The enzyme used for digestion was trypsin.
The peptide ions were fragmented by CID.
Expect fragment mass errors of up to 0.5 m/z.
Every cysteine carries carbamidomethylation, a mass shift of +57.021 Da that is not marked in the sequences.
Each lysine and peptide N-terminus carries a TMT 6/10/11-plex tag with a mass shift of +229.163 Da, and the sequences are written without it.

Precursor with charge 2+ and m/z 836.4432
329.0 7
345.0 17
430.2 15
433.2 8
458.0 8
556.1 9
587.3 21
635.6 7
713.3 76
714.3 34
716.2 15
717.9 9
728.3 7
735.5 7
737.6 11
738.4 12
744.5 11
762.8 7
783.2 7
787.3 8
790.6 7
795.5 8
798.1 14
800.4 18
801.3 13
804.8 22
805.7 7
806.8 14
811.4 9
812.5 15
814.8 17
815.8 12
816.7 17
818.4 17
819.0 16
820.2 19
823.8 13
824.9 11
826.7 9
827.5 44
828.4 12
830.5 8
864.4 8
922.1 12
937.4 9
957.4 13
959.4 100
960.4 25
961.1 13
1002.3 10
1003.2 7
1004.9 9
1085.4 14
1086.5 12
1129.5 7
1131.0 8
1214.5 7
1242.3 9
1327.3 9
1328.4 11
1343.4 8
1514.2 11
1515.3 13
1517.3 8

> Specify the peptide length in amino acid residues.
13 amino acid residues.

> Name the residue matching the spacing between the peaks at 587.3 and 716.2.
Observed difference: 128.9. Matching residue: glutamate (E). Residue mass: 129.0.

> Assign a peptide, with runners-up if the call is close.
DLEEQDLGLTGPR
Chance of being right: 0.99

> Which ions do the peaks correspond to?
329.0  y3
713.3  y7
828.4  y8
1085.4  y10
1214.5  y11
345.0  b1
587.3  b3
716.2  b4
959.4  b6
1129.5  b8
430.2  y4 or a2
827.5  precursor-H2O^2+
714.3  y7 isotope
960.4  b6 isotope
1086.5  y10 isotope

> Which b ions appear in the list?
b1, b3, b4, b6 and b8.

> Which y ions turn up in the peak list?
y3, y7, y8, y10 and y11.

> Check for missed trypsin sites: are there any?
None were missed.